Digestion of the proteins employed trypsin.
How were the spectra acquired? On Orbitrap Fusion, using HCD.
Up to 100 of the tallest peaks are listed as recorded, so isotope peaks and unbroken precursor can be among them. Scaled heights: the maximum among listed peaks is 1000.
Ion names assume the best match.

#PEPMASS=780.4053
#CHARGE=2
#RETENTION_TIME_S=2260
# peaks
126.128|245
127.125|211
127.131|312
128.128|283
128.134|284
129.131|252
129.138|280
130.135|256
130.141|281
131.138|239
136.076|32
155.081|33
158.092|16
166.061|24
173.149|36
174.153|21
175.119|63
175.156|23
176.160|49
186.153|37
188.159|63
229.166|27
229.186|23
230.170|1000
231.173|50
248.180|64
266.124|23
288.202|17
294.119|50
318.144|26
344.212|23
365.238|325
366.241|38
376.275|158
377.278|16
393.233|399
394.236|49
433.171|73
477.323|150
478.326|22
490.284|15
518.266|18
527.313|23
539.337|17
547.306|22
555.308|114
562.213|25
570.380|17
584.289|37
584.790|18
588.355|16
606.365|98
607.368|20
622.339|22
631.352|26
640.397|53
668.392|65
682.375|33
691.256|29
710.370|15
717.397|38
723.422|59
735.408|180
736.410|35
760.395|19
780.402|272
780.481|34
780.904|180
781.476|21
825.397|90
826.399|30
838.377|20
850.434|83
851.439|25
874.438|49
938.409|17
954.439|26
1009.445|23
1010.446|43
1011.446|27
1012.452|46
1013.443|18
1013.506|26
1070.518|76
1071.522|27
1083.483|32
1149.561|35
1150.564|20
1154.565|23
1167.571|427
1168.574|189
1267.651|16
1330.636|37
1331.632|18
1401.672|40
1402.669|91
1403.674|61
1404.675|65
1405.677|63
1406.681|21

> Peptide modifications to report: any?
Yes, list a TMT 6/10/11-plex tag on the N-terminus and a TMT 6/10/11-plex tag on K9.

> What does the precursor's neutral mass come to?
Take the m/z, subtract 1.00728, multiply what remains by 2, and you get 1558.796 Da.

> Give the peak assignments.
376.275 = y1, 477.323 = y2, 606.365 = y3, 735.408 = y4, 850.434 = y5, 1013.506 = y6, 1070.518 = y7, 1167.571 = y8, 584.289 = y8^2, 393.233 = b1, 490.284 = b2, 547.306 = b3, 710.370 = b4, 825.397 = b5, 954.439 = b6, 1083.483 = b7, 588.355 = y3-18, 717.397 = y4-18, 1149.561 = y8-18, 365.238 = a1, 682.375 = a4, 780.402 = prec^2, 155.081 = int(PG), 318.144 = int(PGY), 433.171 = int(PGYD), 562.213 = int(PGYDE), 691.256 = int(PGYDEE), 136.076 = imm. Y, 230.170 = cleaved tag, 126.128 = reporter ion, 127.125 = reporter ion, 127.131 = reporter ion, 128.128 = reporter ion, 128.134 = reporter ion, 129.131 = reporter ion, 129.138 = reporter ion, 130.135 = reporter ion, 130.141 = reporter ion, 131.138 = reporter ion, 231.173 = cleaved tag+i, 366.241 = a1+i, 377.278 = y1+i, 394.236 = b1+i, 478.326 = y2+i, 584.790 = y8^2+i, 607.368 = y3+i, 736.410 = y4+i, 780.904 = prec^2+i, 826.399 = b5+i, 851.439 = y5+i, 1071.522 = y7+i, 1150.564 = y8-18+i, 1168.574 = y8+i

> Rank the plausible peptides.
{"[+229.1629]-YPGYDEETK[+229.1629]": "99%"}

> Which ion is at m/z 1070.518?
The ion y7 accounts for m/z 1070.518: the last 7 residues (GYDEETK), charge 1+.

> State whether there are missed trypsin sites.
The peptide contains none.